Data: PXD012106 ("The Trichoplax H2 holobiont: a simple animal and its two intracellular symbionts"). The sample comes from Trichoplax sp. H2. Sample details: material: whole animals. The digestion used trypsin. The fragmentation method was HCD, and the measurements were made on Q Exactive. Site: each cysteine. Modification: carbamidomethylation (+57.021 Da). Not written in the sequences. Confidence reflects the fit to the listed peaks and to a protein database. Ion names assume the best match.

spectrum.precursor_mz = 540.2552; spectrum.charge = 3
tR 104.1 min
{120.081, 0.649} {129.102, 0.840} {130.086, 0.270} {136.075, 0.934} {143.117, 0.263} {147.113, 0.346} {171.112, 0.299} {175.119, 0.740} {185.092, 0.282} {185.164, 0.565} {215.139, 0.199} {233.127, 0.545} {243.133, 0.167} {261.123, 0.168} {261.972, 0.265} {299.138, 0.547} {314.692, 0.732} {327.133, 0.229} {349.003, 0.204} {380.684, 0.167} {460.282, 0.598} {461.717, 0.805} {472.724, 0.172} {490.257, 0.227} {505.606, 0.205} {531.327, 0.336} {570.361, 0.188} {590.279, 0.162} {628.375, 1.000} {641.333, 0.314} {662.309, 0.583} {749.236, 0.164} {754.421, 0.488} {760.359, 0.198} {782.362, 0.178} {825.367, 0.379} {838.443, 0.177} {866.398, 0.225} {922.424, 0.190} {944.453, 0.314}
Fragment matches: 175.12 y1 +R; 460.28 y4 +ATI; 531.33 y5 +A; 628.38 y6 +P; 314.69 y6(2+); 171.11 b2 +VA; 143.12 a2
Call: VATGDDETSDPAATIR (prob. 0.90)
Precursor mass error: -2.7 ppm
Protein: Fimbrin (TRIADDRAFT_59479, B3S5U5)
Precursor neutral mass: 1617.744 Da
Order taken from the database: V1-A2, T3-D10, A13-I15